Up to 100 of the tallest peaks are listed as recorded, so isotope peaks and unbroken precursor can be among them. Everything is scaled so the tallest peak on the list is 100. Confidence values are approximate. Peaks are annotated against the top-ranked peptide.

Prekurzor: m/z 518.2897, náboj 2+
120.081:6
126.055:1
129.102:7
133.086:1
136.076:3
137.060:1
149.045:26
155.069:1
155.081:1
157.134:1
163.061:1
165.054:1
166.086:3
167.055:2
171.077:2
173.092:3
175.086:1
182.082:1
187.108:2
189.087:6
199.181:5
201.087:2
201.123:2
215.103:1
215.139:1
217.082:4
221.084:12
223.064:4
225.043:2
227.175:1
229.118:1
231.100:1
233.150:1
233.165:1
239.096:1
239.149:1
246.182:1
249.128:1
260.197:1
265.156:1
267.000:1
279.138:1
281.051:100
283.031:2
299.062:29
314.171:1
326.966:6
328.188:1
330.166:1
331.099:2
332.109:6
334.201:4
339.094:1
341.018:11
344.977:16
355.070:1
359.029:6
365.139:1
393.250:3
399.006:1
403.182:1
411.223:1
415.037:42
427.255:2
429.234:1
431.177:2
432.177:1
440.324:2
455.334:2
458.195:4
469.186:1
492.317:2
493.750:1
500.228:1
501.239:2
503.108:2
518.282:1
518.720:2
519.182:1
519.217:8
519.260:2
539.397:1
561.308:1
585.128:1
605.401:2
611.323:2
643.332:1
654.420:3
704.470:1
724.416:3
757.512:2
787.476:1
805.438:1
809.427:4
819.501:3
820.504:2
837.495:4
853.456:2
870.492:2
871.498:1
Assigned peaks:
- 166.086: y1
- 265.156: y2
- 393.250: y3
- 492.317: y4
- 605.401: y5
- 704.470: y6
- 819.501: y7
- 217.082: b2
- 332.109: b3
- 431.177: b4
- 643.332: b6
- 870.492: b8
- 189.087: a2
- 403.182: a4
- 120.081: F immonium
- 432.177: b4 13C
- 820.504: y7 13C
- 871.498: b8 13C
Putative IDs: {"SEDVLVKVF": "very likely"}
Molecular formula: C48H78N10O15
Mass error: +0.0 ppm
Intensity explained: 11%
Bonds covered: 7 of 8
Protein: A-kinase anchor protein 17A (AKAP17A, Q02040)
Residues: 170-178
Species: Homo sapiens
Precursor neutral mass: 1034.565 Da
Stretches of unproven order: S1-E2
Probable co-eluting peptide: AEIIMGYKI (2+), giving b2 201.087, y2 260.197, b3 314.171, b4 427.255, y5 611.323, y7 837.495

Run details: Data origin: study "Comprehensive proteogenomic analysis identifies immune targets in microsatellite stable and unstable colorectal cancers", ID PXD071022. The sample was taken from Homo sapiens. Recorded for this sample: material: primary tumor tissue (colon); clinical group: colorectal signet ring cell carcinoma; extract: HLA class I peptides (W6/32 immunoprecipitation). Measurement was carried out with no protease digestion. For these measurements the instrument was Orbitrap Ascend.